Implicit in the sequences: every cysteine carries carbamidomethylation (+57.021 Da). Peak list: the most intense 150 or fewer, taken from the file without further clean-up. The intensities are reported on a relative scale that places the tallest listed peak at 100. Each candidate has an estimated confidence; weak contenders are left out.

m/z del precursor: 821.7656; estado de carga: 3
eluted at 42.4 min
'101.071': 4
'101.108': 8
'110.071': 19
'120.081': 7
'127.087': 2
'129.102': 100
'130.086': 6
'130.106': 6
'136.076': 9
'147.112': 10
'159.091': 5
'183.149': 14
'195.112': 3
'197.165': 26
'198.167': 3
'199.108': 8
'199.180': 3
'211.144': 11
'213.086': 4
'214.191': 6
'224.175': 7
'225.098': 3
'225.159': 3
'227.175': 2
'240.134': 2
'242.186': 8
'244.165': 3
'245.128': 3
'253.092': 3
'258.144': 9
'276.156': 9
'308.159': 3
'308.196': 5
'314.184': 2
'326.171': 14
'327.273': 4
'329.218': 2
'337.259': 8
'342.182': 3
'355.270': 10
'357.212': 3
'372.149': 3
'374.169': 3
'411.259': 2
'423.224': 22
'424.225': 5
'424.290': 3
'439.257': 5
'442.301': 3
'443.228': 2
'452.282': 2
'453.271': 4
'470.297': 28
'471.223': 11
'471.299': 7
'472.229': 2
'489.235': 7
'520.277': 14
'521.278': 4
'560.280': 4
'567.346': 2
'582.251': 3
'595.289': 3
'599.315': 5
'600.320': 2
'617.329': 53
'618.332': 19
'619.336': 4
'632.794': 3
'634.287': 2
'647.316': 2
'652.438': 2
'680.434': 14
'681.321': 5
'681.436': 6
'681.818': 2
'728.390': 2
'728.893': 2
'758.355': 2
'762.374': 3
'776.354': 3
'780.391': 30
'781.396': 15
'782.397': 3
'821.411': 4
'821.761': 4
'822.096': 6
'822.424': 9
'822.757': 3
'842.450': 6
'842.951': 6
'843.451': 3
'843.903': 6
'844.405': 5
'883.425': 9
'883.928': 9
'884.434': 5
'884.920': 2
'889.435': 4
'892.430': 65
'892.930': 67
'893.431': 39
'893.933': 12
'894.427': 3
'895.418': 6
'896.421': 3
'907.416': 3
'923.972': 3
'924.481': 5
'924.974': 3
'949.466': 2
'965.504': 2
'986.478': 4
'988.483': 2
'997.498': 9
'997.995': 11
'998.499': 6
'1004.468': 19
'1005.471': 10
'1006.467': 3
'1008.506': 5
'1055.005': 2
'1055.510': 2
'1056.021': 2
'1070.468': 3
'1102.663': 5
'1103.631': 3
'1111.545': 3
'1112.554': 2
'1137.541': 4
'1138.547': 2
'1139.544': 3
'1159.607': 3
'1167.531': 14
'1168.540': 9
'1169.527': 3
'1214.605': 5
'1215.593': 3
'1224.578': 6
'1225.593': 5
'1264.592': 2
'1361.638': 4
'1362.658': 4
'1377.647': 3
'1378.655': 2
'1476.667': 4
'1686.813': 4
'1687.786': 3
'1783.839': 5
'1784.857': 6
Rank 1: KIIDPLPPIDHSEIDYPPFEK
Confidence: firm
PTMs: none
Molecular formula: C116H175N25O34
Calculated monoisotopic mass: 2462.2733 Da
Error: +0.7 ppm
Explained intensity: 81%
From protein: ATP-dependent RNA helicase DDX42 (DDX42, Q86XP3)
Residues: 195-215
Taxon: Homo sapiens
Interpreted peaks: y1-H2O (129.102), y15++ isotope (892.930), y15++ (892.430), y5 (617.329), y15++ 2nd isotope (893.431), y6 (780.391), b4 (470.297), y3 (423.224), immonium H (110.071), y5 isotope (618.332), y6 isotope (781.396), internal IDP (326.171), internal PL-CO (183.149), b6 (680.434), y4 (520.277), y15++ 3rd isotope (893.933), internal PPFE (471.223), y17++ isotope (997.995), internal PL (211.144), y1 (147.112), b3 (355.270), immonium Y (136.076), y17++ (997.498), y2-H2O (258.144), y2 (276.156), y15-H2O++ (883.425), precursor+++ 2nd isotope (822.424), y15-H2O++ isotope (883.928), b3-H2O (337.259), b2 (242.186), a1 (101.108), b4 isotope (471.299), immonium F (120.081), b2-H2O (224.175), internal IDYP (489.235), y10 (1224.578), y14++ (843.903), b15++ (842.450), precursor+++ isotope (822.096), y1-H2O isotope (130.106), y1-NH3 (130.086), b15++ isotope (842.951), y17++ 2nd isotope (998.499), a2 (214.191), y15 isotope (1784.857), b6 isotope (681.436), y7 (895.418), y3 isotope (424.225), y15 (1783.839), y14++ isotope (844.405), y5-H2O (599.315), y11++ (681.321), internal PLP (308.196), y15-H2O++ 2nd isotope (884.434), internal IIDP (439.257), y8 (1008.506), y11 (1361.638), internal PPIDH (560.280), y5 2nd isotope (619.336), internal DP (213.086), y14 (1686.813), a3 (327.273), y12 (1476.667), y4 isotope (521.278), precursor+++ (821.761), b4-NH3 (453.271), y9 (1137.541), b15++ 2nd isotope (843.451), y9 2nd isotope (1139.544), b2-NH3 (225.159), y19++ (1111.545), internal PPF (342.182), y6 2nd isotope (782.397), a4 (442.301), internal II-CO (199.180), internal HS (225.098), internal PF (245.128), internal PP (195.112), y7 isotope (896.421), internal DH (253.092), y6-H2O (762.374), internal PFE (374.169), precursor+++ 3rd isotope (822.757), y11++ isotope (681.818), y9 isotope (1138.547), y18++ (1055.005), a6 (652.438), b5 (567.346), internal II (227.175), y5-H2O isotope (600.320), internal PPIDHS (647.316), b13++ isotope (728.893), y17-H2O++ (988.483), internal PPFE isotope (472.229), b13++ (728.390), y18++ isotope (1055.510), b4-H2O (452.282), y18++ 2nd isotope (1056.021)

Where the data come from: This sample is of Homo sapiens origin. Recorded for this sample: run type: fraction series; strain: HCCLM3; material: cells; health: hepatocellular carcinoma; method: Q Exactive, data-dependent LC-MS/MS. These are HCD spectra.